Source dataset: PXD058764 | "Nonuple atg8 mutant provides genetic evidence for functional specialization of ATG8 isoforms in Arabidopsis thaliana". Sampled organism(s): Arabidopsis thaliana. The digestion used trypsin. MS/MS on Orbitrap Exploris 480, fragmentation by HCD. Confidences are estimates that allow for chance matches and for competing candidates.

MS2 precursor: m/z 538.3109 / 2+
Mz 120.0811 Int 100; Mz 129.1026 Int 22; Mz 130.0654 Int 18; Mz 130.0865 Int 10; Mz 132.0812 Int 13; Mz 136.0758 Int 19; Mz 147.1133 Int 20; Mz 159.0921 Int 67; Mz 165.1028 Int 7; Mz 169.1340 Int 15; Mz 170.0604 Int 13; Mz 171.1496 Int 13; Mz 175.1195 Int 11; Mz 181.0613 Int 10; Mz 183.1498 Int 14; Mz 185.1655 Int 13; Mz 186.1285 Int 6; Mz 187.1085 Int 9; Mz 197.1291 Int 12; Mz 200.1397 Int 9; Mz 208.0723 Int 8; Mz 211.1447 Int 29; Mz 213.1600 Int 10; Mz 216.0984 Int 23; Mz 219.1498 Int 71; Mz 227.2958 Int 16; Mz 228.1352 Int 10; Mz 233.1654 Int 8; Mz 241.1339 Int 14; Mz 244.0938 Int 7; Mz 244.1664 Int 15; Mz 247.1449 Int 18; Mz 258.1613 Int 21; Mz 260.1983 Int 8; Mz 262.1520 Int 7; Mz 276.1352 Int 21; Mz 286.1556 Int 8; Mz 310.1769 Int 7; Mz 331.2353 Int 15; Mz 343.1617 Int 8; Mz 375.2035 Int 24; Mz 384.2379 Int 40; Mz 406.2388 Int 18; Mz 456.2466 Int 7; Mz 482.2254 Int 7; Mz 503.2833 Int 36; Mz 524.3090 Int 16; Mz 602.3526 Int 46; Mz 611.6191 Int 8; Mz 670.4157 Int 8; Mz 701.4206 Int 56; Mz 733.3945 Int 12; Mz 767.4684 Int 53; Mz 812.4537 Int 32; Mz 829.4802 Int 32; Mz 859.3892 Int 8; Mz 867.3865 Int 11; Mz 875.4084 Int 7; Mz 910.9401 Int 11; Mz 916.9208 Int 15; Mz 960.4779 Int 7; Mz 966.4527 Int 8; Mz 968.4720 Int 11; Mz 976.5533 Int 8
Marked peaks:
ion	m/z
y1	147.1133
y2	260.1983
y3	331.2353
y5	503.2833
y6	602.3526
y7	701.4206
y8	829.4802
y9	976.5533
b2	247.1449
b3	375.2035
y1-H2O	129.1026
y1-NH3	130.0865
y8-NH3	812.4537
y8-H2O++	406.2388
a2	219.1498
int(QV-CO)	200.1397
int(QV)	228.1352
int(GDA)	244.0938
int(FQ)	276.1352
int(VGDA)	343.1617
Imm-F	120.0811
Candidate: VFQVVGDALK (confident)
PTMs: none
Mass error: -0.1 ppm
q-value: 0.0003
Observed mass: 1074.607 Da
Stretches of unproven order: G6-D7